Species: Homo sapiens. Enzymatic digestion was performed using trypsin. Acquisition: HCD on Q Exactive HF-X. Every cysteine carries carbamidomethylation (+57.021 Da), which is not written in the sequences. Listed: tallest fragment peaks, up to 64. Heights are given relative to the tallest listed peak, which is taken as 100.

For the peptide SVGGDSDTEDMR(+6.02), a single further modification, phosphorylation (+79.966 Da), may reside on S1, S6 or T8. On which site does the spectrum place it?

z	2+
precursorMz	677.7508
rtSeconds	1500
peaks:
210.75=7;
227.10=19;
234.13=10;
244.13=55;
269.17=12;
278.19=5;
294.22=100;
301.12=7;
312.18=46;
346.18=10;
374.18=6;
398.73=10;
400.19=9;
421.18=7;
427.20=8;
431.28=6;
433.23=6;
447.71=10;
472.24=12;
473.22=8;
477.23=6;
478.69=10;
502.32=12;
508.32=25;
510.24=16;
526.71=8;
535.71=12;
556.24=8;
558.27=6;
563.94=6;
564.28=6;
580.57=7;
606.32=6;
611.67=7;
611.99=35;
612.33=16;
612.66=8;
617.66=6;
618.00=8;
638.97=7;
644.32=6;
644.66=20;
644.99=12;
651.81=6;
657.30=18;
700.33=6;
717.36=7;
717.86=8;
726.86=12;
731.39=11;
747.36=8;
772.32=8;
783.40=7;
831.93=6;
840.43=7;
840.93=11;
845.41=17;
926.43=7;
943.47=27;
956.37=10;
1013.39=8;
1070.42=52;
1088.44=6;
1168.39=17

The modification lies on S6, hence SVGGDS(+79.97)DTEDMR(+6.02). Evidence: y5 at 657.30 and y6 at 772.32. Fits S6. Does not fit T8. b3 at 244.13 and y10 at 1168.39 can be explained by S6 but not by S1.

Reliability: 99%
Assigned peaks: 244.13 [b3], 312.18 [y2], 421.18 [y7-98^2+], 427.20 [y3], 478.69 [y8-98^2+], 535.71 [y10-98^2+], 657.30 [y5], 772.32 [y6], 956.37 [y8-98], 1013.39 [y9-98], 1070.42 [y10-98], 1168.39 [y10]